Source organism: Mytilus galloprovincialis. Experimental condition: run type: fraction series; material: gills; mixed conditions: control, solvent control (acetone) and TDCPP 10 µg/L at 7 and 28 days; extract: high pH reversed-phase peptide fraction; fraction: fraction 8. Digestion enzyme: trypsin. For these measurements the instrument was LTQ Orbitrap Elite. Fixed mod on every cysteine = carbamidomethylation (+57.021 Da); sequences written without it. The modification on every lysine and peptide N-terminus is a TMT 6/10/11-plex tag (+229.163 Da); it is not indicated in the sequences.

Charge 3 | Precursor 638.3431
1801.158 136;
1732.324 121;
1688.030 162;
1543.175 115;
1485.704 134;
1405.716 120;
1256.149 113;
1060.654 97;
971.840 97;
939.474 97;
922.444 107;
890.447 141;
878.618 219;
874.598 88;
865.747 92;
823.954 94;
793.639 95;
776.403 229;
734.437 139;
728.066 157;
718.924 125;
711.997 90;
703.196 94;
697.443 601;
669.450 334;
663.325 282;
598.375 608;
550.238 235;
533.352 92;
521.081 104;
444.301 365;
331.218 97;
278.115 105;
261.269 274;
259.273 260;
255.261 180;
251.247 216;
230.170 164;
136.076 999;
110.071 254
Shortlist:
- TLPGVYNYLLNCTR [0.99]
Elemental formula: C83[13C]4H138N21[15N]O24S
Monoisotopic mass: 1912.0080 Da
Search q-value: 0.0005
From protein: KY-like immunoglobulin-like domain-containing protein (MGAL_10B048106, A0A8B6CNV4)
Protein positions: 104-117
Precursor neutral mass: 1912.007 Da
Fragment annotation: 550.238 -> y4, 663.325 -> y5, 776.403 -> y6, 939.474 -> y7, 331.218 -> b1, 444.301 -> b2, 598.375 -> b4, 697.443 -> b5, 922.444 -> y7-NH3, 669.450 -> a5, 278.115 -> int(YN), 136.076 -> imm Y, 230.170 -> cleaved tag